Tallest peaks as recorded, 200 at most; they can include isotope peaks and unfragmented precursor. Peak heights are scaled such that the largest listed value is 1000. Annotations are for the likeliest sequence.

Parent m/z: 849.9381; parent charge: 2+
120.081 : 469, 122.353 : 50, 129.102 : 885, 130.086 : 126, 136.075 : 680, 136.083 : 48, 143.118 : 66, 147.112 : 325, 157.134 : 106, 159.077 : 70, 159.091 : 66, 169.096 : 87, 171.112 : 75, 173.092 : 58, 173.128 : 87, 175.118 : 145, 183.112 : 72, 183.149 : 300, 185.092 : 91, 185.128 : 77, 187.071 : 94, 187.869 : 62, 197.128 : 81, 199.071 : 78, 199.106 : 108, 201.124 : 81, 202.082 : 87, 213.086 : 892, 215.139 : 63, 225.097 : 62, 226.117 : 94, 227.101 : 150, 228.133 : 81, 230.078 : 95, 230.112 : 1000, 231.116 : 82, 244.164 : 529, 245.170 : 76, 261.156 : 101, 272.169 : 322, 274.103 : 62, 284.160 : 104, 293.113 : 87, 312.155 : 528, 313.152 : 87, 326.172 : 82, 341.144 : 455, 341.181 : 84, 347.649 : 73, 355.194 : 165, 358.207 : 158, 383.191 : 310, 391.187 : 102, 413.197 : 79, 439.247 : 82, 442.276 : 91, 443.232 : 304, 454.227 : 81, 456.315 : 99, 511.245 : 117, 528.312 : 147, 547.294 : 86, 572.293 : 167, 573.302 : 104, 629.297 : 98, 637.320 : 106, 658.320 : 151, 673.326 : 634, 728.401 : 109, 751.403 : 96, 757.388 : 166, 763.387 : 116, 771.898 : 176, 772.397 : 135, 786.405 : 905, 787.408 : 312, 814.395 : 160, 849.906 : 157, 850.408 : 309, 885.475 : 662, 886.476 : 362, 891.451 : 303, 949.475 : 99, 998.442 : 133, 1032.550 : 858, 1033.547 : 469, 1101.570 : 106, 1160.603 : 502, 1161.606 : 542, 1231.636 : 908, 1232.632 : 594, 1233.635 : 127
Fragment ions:
120.08: F immonium
129.10: a2
175.12: y1
272.17: y2
312.16: int(VPD)
383.19: int(PDVA)
443.23: y4
511.25: int(PDVAQ)
572.29: y10-NH3^2
658.32: int(PDVAQF)
673.33: y6
763.39: y14-NH3^2
771.90: y14^2
772.40: y14^2+i
786.41: y7
787.41: y7+i
814.40: b8
885.48: y8
886.48: y8+i
1032.55: y9
1033.55: y9+i
1160.60: y10
1161.61: y10+i
1231.64: y11
1232.63: y11+i
1233.64: y11+2i
Peptide: GVPDVAQFVLTEGNPR
Est. probability: 99%
Modified residues: none
Mass error: -7.1 ppm
Matched intensity: 52%
Organism: Homo sapiens
Precursor neutral mass: 1697.862 Da
Stretches of unproven order: G1-V2, P3-V5, T11-E12, G13-N14

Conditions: The sample under study is from Homo sapiens. Conditions of this sample: material: conditioned medium (secretome); treatment: normoxia (21% oxygen); time: 24 h; medium: serum-free DMEM; method: SILAC (heavy R10/K8 and light R0/K0, mixed 1:1); silac mix: bone tropic heavy, parental light. Fragmentation method: HCD.